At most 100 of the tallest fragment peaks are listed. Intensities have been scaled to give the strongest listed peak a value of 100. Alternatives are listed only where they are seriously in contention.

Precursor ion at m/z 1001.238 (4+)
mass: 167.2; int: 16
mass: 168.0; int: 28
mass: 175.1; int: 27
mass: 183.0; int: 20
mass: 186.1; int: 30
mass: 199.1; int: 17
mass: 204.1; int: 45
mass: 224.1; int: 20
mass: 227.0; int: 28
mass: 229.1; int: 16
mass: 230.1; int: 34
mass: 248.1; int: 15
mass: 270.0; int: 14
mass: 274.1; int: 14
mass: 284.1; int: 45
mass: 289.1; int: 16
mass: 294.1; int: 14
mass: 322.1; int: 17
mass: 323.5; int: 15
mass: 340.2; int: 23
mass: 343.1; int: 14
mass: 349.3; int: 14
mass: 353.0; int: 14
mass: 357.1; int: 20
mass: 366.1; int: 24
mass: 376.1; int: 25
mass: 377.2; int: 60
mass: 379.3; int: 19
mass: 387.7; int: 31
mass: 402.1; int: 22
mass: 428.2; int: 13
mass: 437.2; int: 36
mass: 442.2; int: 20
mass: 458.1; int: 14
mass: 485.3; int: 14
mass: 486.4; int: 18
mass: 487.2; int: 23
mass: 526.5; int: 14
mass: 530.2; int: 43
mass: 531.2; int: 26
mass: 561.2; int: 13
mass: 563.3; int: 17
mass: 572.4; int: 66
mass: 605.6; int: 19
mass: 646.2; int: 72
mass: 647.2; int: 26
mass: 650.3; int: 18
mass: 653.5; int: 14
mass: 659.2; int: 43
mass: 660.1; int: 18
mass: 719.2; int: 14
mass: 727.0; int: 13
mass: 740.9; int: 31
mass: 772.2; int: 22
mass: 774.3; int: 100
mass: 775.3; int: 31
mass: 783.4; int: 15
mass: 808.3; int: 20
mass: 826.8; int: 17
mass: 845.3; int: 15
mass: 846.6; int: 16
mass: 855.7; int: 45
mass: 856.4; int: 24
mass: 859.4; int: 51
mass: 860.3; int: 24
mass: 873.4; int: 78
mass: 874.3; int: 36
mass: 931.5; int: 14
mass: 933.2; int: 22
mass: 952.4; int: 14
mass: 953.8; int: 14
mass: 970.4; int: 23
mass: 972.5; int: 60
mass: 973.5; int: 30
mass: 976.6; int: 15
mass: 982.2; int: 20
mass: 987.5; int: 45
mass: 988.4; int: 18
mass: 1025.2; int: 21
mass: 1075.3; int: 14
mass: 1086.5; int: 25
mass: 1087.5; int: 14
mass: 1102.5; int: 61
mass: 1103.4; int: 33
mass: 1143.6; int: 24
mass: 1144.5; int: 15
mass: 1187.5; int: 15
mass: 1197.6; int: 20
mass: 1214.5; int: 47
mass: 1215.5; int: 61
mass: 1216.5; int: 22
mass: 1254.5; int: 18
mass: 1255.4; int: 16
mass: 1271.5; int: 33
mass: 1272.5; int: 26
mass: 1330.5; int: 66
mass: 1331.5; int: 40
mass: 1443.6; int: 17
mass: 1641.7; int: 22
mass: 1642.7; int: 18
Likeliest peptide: (tmt)-FPGDQVVNGAGPELSTGPSPGS(ph)PTLDIDQSIEQLNR (prob. 0.60); alternatively (tmt)-FPGDQVVNGAGPELSTGPS(ph)PGSPTLDIDQSIEQLNR (prob. 0.25); alternatively (tmt)-FPGDQVVNGAGPELS(ph)TGPSPGSPTLDIDQSIEQLNR (prob. 0.05)
Positional isomers that this scan does not fully resolve.
Source protein: Tensin-3 (TNS3, Q68CZ2) | Location: 669-704 | Measured neutral mass: 4000.923 Da
Peaks accounted for (first sequence):
175.1 y1
289.1 y2
402.1 y3
530.2 y4
659.2 y5
859.4 y7
987.5 y8
1102.5 y9
1215.5 y10
1330.5 y11
1443.6 y12
1641.7 y14
377.2 b1
646.2 b4
774.3 b5
873.4 b6
972.5 b7
1086.5 b8
1143.6 b9
572.4 b9++
1214.5 b10
970.4 y8-NH3
1187.5 y22-H2O++
856.4 b6-NH3
1197.6 b10-NH3 or y10-H2O
1271.5 b11 or b24-H2O++
647.2 b4 isotope
660.1 y5 isotope
775.3 b5 isotope
860.3 y7 isotope
874.3 b6 isotope
973.5 b7 isotope
988.4 y8 isotope
1087.5 b8 isotope
1103.4 y9 isotope
1144.5 b9 isotope
1216.5 y10 isotope
1331.5 y11 isotope
1642.7 y14 isotope

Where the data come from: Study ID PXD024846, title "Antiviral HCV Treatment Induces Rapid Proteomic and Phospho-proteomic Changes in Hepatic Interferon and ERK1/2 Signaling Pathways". The sample was prepared from Homo sapiens. Recorded for this sample: material: liver biopsy; clinical group: chronic hepatitis C virus infection; treatment: before and after direct-acting antiviral therapy mixed in TMT plex. Spectra from Orbitrap Fusion. Low-resolution MS/MS; allow 0.5 m/z on fragment masses.